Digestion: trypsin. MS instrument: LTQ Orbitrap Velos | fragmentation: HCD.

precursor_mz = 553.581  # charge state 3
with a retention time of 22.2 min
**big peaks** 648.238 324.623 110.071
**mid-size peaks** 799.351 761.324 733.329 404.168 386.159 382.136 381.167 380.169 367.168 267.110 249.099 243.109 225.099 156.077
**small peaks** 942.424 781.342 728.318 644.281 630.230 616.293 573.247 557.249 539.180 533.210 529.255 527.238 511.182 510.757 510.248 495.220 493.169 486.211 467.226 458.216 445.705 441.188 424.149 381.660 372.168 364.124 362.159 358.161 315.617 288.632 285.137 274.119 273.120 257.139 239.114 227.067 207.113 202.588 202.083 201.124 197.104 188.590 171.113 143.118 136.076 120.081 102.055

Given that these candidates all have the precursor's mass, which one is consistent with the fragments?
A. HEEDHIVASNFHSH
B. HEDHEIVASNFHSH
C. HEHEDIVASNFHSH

C
b and y ions matched to peaks: 12 for A, 12 for B and 14 for C.

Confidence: high, 99%
What each peak is: immonium E = 102.06; immonium H = 110.07; immonium F = 120.08; internal VA-CO = 143.12; y1 = 156.08; internal VA = 171.11; internal SN = 202.08; b3^2 = 202.59; y2-H2O = 225.10; a2 = 239.11; y2 = 243.11; b2-H2O = 249.10; internal FH-CO = 257.14; b2 = 267.11; internal ASN = 273.12; internal FH = 285.14; b5-H2O^2 = 315.62; b5^2 = 324.62; internal EDI = 358.16; y3-H2O = 362.16; internal HED-H2O = 364.12; internal FHS = 372.17; y3 = 380.17; b6^2 = 381.17; internal HED = 382.14; b3-H2O = 386.16; b3 = 404.17; internal SNFH = 486.21; internal HEDI = 495.22; internal EHED = 511.18; y4 = 527.24; b4 = 533.21; b5-H2O = 630.23; b5 = 648.24; y6 = 728.32; a6 = 733.33; b6 = 761.32; y7-H2O = 781.34; y7 = 799.35